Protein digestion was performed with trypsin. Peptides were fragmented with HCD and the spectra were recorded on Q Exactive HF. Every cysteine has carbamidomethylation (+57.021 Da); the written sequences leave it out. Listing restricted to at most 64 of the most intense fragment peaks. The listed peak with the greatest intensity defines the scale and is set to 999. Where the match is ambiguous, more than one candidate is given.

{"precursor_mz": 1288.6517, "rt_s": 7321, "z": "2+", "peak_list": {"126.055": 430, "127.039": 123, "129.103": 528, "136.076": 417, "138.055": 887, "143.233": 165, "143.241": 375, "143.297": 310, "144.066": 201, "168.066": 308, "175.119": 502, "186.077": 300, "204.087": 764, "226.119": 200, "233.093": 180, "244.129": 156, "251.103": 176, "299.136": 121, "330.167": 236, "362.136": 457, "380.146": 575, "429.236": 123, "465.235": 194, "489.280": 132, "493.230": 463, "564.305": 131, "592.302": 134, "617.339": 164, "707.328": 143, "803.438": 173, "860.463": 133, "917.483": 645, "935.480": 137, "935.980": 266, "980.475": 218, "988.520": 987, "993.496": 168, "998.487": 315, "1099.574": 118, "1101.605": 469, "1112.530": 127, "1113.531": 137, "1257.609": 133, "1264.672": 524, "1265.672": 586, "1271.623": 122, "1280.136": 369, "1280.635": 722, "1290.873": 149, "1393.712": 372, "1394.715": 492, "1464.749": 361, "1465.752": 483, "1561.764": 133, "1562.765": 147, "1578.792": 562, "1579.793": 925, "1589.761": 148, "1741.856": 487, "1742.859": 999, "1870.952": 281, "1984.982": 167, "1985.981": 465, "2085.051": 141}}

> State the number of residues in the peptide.
Peptide length = 23 residues.

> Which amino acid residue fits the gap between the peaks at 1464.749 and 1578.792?
Delta = 114.043; match: asparagine (N) (residue mass 114.043).

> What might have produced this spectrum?
YSELVDKYNAEYIAGGSVQNSLR
How sure: 99%

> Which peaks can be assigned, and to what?
Y immonium at 136.076; y1 at 175.119; b2-H2O at 233.093; int(DK) at 244.129; b2 at 251.103; int(SEL) at 330.167; b3-H2O at 362.136; b3 at 380.146; int(SELV) at 429.236; a4 at 465.235; y4 at 489.280; b4 at 493.230; a5 at 564.305; b5 at 592.302; y5 at 617.339; b6 at 707.328; y7 at 803.438; y8 at 860.463; y9 at 917.483; y17++ at 935.480; y17++ isotope at 935.980; b18++ at 980.475; y10 at 988.520; b8 at 998.487; y11 at 1101.605; b9 at 1112.530; b9 isotope at 1113.531; y12 at 1264.672; y12 isotope at 1265.672; precursor-NH3++ at 1280.136; precursor-NH3++ isotope at 1280.635; y13 at 1393.712; y13 isotope at 1394.715; y14 at 1464.749; y14 isotope at 1465.752; y15-NH3 at 1561.764; y15-NH3 isotope at 1562.765; y15 at 1578.792; y15 isotope at 1579.793; y16 at 1741.856; y16 isotope at 1742.859; y18 at 1984.982